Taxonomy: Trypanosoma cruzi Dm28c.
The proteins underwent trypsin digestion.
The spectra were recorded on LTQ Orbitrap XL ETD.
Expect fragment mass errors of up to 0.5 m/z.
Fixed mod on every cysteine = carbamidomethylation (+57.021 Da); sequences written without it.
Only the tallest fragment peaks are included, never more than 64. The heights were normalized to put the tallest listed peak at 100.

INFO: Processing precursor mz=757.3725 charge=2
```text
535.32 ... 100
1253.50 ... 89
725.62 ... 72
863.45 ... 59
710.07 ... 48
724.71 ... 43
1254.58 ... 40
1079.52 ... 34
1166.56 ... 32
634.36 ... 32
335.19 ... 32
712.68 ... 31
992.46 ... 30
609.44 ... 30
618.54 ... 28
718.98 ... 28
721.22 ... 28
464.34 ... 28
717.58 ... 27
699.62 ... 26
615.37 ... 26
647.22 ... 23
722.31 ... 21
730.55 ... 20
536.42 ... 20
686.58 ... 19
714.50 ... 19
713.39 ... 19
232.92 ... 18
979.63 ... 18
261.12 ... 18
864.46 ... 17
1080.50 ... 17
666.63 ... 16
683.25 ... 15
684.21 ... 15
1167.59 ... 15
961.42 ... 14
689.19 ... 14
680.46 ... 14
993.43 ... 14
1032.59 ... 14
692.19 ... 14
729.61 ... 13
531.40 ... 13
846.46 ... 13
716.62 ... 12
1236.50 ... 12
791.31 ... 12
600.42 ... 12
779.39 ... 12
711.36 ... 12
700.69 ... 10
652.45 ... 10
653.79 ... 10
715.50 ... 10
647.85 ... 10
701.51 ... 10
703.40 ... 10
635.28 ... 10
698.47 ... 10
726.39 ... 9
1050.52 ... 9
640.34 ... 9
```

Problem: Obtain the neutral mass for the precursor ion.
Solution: Computed: 1512.730 Da. Method: (m/z − 1.00728) × 2.

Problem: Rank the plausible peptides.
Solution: LFSSSEQTVAESTK
Match probability: 0.99
Alternative assignments: none found

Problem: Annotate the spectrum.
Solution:
b2: 261.12
y3: 335.19
y4: 464.34
y5: 535.32
y5 isotope: 536.42
y6: 634.36
y6 isotope: 635.28
b7: 779.39
y8-17: 846.46
y8: 863.45
y8 isotope: 864.46
b9-18: 961.42
y9: 992.46
y9 isotope: 993.43
b10-18: 1032.59
b10: 1050.52
y10: 1079.52
y10 isotope: 1080.50
y11: 1166.56
y11 isotope: 1167.59
y12: 1253.50
y12 isotope: 1254.58

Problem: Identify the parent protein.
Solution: Transmembrane protein (TCDM_14196, V5B239), residues 1108 to 1121.

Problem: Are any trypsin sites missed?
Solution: None.